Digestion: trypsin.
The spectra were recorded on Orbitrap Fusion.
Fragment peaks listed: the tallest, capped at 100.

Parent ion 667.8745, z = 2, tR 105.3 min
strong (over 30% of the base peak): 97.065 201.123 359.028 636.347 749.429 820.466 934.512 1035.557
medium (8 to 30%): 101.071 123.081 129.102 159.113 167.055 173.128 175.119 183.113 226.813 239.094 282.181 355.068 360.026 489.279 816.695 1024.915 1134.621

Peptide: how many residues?
12 residues long.

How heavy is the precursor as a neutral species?
1333.734 Da [(m/z − 1.00728) × 2].

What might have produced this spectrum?
ISVTNALFQSVR, confident, 99%

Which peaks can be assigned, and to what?
y9 1035.557, y6 749.429, y8 934.512, y5 636.347, y7 820.466, b2 201.123, y4 489.279, y10 1134.621, a2 173.128, b3-H2O 282.181, b2-H2O 183.113, y1 175.119, imm(Q) 101.071

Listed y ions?
y1, y4, y5, y6, y7, y8, y9 and y10.

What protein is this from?
Uncharacterized protein (CHLRE_09g403600v5, A0A2K3DCM9), residues 369 to 380.

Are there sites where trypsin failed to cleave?
The peptide contains none.